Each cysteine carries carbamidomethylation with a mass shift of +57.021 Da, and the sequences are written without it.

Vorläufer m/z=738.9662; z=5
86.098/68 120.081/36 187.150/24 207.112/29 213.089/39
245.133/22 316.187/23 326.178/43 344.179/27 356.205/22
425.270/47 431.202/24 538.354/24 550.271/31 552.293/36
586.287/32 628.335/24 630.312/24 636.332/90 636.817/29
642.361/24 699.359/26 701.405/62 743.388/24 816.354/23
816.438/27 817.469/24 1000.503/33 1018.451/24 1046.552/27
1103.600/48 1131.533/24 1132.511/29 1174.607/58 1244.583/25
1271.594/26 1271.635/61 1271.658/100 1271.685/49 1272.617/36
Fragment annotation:
ion	m/z
y3	425.270
y4	538.354
y5	701.405
y6	816.438
y10	1174.607
y11	1271.635
y11 2+	636.332
b3	344.179
b5	586.287
b6	699.359
b2-H2O	213.089
a3	316.187
immonium L/I	86.098
immonium F	120.081
Rank 1: (+42.01)-STIQNLQSFDPFADATKGDDLLPAGTEDYIHIR
Reliability: 90%
Elemental formula: C163H248N42O56; Calculated mass: 3689.7849 Da; Matched intensity: 43%; Bonds covered: 9 of 32; Precursor neutral mass: 3689.795 Da; Order not shown by the fragments: S1-I3, Q4-N5, Q7-L22, A24-E27, H31-R33

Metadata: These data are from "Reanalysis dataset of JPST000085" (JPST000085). Sample species: Homo sapiens. Conditions of this sample: strain: 585A1 induced pluripotent stem cell line; material: cells. enzyme=trypsin. Spectra were acquired on TripleTOF 5600.